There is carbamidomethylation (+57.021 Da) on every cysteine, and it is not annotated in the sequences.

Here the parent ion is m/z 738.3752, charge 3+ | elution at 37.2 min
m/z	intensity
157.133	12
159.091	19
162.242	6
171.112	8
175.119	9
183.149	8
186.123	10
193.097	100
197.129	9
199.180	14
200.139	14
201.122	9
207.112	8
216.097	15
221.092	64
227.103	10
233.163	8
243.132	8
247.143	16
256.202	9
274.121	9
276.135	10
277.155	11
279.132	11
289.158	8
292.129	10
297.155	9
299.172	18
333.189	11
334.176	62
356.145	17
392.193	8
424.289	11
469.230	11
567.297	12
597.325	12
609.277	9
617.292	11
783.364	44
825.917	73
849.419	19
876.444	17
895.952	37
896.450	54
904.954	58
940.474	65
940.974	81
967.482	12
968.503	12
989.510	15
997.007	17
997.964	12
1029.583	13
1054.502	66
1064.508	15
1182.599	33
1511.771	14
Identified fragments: 175.119 y1 +R, 333.189 y3 +SA, 567.297 y5 +SF, 783.364 y7 +SE, 896.450 y8 +L, 967.482 y9 +A, 1054.502 y10 +S, 1182.599 y11 +K, 825.917 y15++, 876.444 y16++ +T, 904.954 y17++ +G, 940.474 y18++ +A, 997.007 y19++ +L, 221.092 b2 +GY, 334.176 b3 +L, 940.974 b18++, 895.952 y17-H2O++, 193.097 a2, 201.122 int(LS), 227.103 int(PE), 243.132 int(EL), 277.155 int(YL), 356.145 int(PEE), 469.230 int(PEEL), 597.325 int(PEELK)
Sequence: GYLAGTPEELKSALSESFSAR
Posterior probability: 99%
Mods: none
Calculated mass: 2212.1012 Da
Intensity explained: 71%
Cleavages seen: 13 of 20
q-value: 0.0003
Protein match: 2-hydroxyacyl-CoA lyase (MUK42_09293, A0A9E7EC10)
Protein positions: 524-544
Precursor neutral mass: 2212.104 Da
Residues the ladder does not order: G1-Y2, P7-L10, S15-E16, S17-F18, S19-A20

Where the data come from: Origin (species): Musa AAB Group. Experimental condition: material: fruit pulp; extract: phenol extraction, ammonium acetate precipitation, tryptic digest. The sample was digested using trypsin. The measurements were made on Q Exactive.